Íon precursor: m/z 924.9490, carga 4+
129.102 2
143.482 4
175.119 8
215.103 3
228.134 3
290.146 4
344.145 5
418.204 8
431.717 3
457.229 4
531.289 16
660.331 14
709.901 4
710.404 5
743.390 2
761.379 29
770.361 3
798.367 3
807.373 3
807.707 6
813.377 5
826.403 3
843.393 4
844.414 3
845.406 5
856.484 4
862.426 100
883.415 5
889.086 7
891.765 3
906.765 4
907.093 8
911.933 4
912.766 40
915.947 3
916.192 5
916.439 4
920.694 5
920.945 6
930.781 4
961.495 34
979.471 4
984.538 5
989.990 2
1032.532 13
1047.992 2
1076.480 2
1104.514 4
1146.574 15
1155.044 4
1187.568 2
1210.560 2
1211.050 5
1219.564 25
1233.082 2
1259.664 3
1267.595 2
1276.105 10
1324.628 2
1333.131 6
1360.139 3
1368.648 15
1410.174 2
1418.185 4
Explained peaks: 862.426: y7; 912.766: b24^3; 961.495: y8; 761.379: y6; 1219.564: b21^2; 531.289: y4; 1146.574: y10; 1368.648: b24^2; 660.331: y5; 1032.532: y9; 1276.105: b22^2; 418.204: y3; 175.119: y1; 889.086: b23^3; 920.945: precursor-NH3^4 M+1; 1333.131: b23^2; 845.406: y7-NH3; 920.694: precursor-NH3^4; 344.145: b3; 984.538: b9; 813.377: b21^3; 1211.050: b21-NH3^2; 1418.185: b25^2; 1155.044: b20^2; 911.933: b16^2; 979.471: b26^3; 290.146: y2; 457.229: b4; 1104.514: b19^2; 856.484: b8; 844.414: y7-H2O; 1360.139: b24-NH3^2; 431.717: y7^2; 215.103: b2; 228.134: internal-NI; 770.361: b20^3; 798.367: b14^2; 1259.664: y11; 1233.082: y21^2; 1267.595: b22-NH3^2; 989.990: b17^2; 743.390: b7; 1210.560: b21-H2O^2
Candidates, best first:
* VDELKGTLQTM[Oxidation]M[Dioxidation]AENIRDNTELNAVTTELQDR | very likely, 85%
* another sequence or form | long shot, 15%
Mods: oxidation on M11 and dioxidation on M12 | Formula: C150H254N44O60S2 | Calculated mass: 3695.7618 Da | Precursor error: +1.4 ppm | Share of listed intensity explained: 85% | Bond coverage: 23 of 31 | Protein match: Chromosome condensation protein dpy-27 (dpy-27, P48996) | Protein positions: 529-560 | Organism: Caenorhabditis elegans | Neutral mass: 3695.767 Da | Order taken from the database: V1-D2, K5-T7, T10-M11, M12-E14, N15-I16, D18-N19

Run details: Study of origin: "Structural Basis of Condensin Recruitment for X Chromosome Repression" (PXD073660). The sample analysed here came from Caenorhabditis elegans. Sample conditions: treatment: BS3 cross-linking; dose: 0.5 mM BS3; extract: in-gel trypsin digest of cross-linked bands. The proteins underwent trypsin digestion. The instrument in this experiment was Orbitrap Ascend.